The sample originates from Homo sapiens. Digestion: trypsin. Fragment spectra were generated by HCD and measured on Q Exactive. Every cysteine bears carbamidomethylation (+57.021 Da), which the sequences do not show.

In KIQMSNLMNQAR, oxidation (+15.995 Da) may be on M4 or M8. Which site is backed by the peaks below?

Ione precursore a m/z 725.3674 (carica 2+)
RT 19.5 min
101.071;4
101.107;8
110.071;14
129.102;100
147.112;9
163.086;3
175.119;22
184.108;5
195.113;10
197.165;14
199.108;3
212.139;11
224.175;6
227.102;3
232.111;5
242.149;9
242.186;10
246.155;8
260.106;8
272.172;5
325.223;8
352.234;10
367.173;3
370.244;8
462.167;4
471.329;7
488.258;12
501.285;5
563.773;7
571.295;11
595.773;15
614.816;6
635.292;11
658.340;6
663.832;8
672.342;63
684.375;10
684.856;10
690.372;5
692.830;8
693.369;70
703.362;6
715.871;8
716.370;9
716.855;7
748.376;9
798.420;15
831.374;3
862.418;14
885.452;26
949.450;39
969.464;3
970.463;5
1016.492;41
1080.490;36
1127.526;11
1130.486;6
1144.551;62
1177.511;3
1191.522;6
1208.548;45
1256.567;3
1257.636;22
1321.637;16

The modification is on M8: KIQMSNLM(ox)NQAR. Supporting ion data: y5 at 635.292, y7 at 862.418 and y8 at 949.450. Fit: M8, not M4.

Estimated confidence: 0.99
Annotated peaks: 175.119 y1 +R, 246.155 y2 +A, 488.258 y4 +NQ, 635.292 y5 +M(ox), 748.376 y6 +L, 862.418 y7 +N, 949.450 y8 +S, 1080.490 y9 +M, 1208.548 y10 +Q, 1321.637 y11 +I, 242.186 b2 +KI, 370.244 b3 +Q, 501.285 b4 +M, 684.375 y6-CH4SO, 885.452 y8-CH4SO, 1016.492 y9-CH4SO, 1144.551 y10-CH4SO, 1191.522 y10-NH3, 595.773 y10-H2O²⁺, 1257.636 y11-CH4SO, 224.175 b2-H2O, 352.234 b3-H2O, 571.295 b5-NH3, 798.420 b7-NH3, 101.107 a1, 693.369 precursor-CH4SO²⁺, 716.855 precursor-NH3²⁺, 101.071 Q immonium